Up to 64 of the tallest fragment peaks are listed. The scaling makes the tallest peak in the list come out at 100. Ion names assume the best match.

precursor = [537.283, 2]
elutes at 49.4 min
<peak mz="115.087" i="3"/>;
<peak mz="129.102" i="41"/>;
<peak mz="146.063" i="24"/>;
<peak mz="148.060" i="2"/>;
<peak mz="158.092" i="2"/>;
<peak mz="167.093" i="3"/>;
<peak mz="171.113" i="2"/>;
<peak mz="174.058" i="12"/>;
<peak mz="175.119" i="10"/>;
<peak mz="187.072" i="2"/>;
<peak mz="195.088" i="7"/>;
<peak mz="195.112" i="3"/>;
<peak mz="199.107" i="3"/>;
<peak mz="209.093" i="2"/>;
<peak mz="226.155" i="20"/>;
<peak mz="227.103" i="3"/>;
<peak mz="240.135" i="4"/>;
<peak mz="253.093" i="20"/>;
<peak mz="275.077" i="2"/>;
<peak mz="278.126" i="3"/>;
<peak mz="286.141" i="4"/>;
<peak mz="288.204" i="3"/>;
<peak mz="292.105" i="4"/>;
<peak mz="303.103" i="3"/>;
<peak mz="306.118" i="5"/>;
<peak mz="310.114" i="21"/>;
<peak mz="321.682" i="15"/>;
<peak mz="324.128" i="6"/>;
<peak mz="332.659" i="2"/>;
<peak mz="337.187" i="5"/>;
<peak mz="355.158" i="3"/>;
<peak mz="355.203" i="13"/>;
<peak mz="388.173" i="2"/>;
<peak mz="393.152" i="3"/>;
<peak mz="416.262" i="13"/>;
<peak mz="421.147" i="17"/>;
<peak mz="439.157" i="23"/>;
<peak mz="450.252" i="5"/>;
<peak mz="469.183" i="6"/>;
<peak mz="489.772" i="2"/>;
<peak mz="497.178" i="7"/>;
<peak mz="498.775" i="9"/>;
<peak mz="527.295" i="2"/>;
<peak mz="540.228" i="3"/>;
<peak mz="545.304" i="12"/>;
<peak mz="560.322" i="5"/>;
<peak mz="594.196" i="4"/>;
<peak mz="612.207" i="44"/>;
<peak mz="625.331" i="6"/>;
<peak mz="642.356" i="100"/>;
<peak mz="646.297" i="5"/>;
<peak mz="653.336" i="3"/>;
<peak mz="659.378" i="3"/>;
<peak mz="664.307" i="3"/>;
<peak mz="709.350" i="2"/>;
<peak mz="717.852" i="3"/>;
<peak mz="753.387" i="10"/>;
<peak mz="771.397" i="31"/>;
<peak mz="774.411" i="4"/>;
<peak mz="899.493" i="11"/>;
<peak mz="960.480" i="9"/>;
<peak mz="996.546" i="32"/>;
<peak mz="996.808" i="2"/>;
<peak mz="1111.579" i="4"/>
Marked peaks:
  175.119 y1 +R
  416.262 y3 +LQ
  560.322 y5 +SG
  659.378 y6 +V
  774.411 y7 +D
  960.480 y9 +GE
  171.113 b2 +IG
  771.397 b8
  158.092 y1-NH3
  642.356 y6-NH3
  321.682 y6-NH3²⁺
  753.387 b8-H2O
Best match: IGEDVSGLQR [99%]
Modified residues: none
Chemical formula: C44H76N14O17
Calculated mass: 1072.5513 Da
Matched intensity: 32%
From protein: Coactosin-like protein (Cotl1, Q9CQI6)
Protein positions: 82-91
Neutral mass: 1072.551 Da
Termini: one end was not made by the enzyme
Residues the ladder does not order: S6-G7

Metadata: In terms of species, the sample is from Mus musculus. Proteins were digested with trypsin. Instrument: Orbitrap Exploris 480, HCD.